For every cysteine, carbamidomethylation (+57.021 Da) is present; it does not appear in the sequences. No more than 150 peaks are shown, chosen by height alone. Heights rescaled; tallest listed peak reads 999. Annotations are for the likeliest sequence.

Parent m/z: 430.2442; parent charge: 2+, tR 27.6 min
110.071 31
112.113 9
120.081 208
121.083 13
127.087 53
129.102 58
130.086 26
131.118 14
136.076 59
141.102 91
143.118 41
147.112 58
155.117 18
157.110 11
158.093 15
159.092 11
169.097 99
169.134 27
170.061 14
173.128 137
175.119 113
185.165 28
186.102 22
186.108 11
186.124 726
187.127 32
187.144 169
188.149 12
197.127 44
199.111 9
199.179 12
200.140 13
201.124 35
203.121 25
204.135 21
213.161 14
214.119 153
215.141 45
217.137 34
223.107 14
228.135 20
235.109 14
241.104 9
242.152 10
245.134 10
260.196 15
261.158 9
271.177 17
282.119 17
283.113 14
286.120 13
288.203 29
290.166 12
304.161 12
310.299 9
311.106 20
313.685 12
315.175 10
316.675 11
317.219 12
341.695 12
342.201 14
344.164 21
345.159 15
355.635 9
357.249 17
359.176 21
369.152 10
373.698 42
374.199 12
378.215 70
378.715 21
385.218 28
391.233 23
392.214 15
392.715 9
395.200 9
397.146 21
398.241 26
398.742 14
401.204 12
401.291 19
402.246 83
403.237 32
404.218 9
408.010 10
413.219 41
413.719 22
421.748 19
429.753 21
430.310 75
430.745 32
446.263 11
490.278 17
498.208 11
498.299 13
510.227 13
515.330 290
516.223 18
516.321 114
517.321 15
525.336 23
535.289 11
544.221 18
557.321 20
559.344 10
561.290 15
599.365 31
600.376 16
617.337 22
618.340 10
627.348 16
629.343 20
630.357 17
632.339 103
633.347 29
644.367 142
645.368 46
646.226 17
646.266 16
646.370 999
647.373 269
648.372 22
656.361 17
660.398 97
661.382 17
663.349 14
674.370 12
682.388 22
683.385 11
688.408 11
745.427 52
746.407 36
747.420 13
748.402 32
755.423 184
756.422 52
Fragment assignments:
  175.119 y1 +R
  288.203 y2 +L
  402.246 y3 +N
  515.330 y4 +I
  646.370 y5 +M
  214.119 b2 +NV
  345.159 b3 +M
  157.110 y1-H2O
  158.093 y1-NH3
  271.177 y2-NH3
  385.218 y3-NH3
  498.299 y4-NH3
  629.343 y5-NH3
  315.175 y5-NH3^2
  186.124 a2
  200.140 internal IN-CO
  217.137 internal MI-CO
  228.135 internal IN
  245.134 internal MI
  359.176 internal MIN
  187.127 a2+i
  647.373 y5+i
  648.372 y5+2i
Possible peptides:
- NVMINLR (confident, 99%)
PTMs: none; Chemical formula: C36H66N12O10S; Calculated monoisotopic mass: 858.4746 Da; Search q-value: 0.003; Measured neutral mass: 858.474 Da; Specificity: one end was not made by the enzyme; Stretches of unproven order: N1-V2

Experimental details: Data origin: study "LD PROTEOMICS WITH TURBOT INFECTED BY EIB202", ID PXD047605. The origin of the sample is Scophthalmus maximus. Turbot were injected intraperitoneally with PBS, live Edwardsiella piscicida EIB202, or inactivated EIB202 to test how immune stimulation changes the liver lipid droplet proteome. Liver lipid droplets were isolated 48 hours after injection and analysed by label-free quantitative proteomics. Recorded for this sample: material: liver lipid droplets; time: 48 hours post-injection; treatment: PBS injection (control). Digestion protease: trypsin. Acquisition details: instrument Q Exactive HF, fragmentation HCD.